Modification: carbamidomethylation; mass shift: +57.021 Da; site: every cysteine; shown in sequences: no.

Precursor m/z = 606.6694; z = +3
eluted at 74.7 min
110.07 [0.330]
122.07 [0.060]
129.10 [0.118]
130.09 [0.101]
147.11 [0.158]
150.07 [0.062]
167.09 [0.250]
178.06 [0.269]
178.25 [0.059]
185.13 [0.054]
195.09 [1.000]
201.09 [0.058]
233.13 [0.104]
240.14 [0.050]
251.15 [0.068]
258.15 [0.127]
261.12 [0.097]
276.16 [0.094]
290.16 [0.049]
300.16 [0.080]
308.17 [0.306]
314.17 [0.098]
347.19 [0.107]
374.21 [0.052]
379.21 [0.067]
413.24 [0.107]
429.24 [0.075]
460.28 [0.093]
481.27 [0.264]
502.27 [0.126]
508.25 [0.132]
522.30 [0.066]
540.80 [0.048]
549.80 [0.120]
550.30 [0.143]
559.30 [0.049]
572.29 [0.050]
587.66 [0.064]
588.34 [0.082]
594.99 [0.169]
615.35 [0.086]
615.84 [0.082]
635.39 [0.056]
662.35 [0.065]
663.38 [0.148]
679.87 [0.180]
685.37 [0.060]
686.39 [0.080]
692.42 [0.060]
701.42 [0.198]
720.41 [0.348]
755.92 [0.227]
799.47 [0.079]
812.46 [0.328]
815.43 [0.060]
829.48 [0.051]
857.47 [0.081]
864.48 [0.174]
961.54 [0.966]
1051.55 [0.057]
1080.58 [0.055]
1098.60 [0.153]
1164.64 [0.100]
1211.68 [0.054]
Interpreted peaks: [(147.11, "y1"), (276.16, "y2"), (347.19, "y3"), (460.28, "y4"), (588.34, "y5"), (701.42, "y6"), (864.48, "y7"), (961.54, "y8"), (481.27, "y8²⁺"), (1098.60, "y9"), (549.80, "y9²⁺"), (1211.68, "y10"), (755.92, "y13²⁺"), (812.46, "y14²⁺"), (587.66, "y15³⁺"), (195.09, "b2"), (308.17, "b3"), (379.21, "b4"), (508.25, "b5"), (720.41, "b7"), (857.47, "b8"), (429.24, "b8²⁺"), (559.30, "b10²⁺"), (615.84, "b11²⁺"), (679.87, "b12²⁺"), (129.10, "y1-H2O"), (130.09, "y1-NH3"), (258.15, "y2-H2O"), (1080.58, "y9-H2O"), (540.80, "y9-H2O²⁺"), (290.16, "b3-H2O"), (167.09, "a2"), (829.48, "a8"), (185.13, "int. LA"), (201.09, "int. AE"), (233.13, "int. PY-CO"), (251.15, "int. HL"), (261.12, "int. PY"), (300.16, "int. AEV"), (314.17, "int. LAE"), (374.21, "int. PYL"), (413.24, "int. LAEV"), (502.27, "int. PYLQ"), (615.35, "int. PYLQL"), (686.39, "int. PYLQLA"), (110.07, "imm(H)"), (550.30, "y9²⁺ isotope")]
Sequences that fit:
  GHLAEVLHPYLQLAEK (prob. 0.99)
Modifications: none
Chemical formula: C84H132N22O23
Calculated monoisotopic mass: 1816.9836 Da
Intensity explained: 84%
Backbone bonds with an ion: 15 of 15
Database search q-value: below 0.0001
Precursor neutral mass: 1816.986 Da

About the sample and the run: Species: Moorella thermoacetica ATCC 39073. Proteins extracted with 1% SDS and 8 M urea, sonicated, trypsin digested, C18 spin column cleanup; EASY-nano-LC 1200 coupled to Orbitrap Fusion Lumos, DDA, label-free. Digestion protease: trypsin. Spectra were recorded on Orbitrap Fusion Lumos using HCD fragmentation.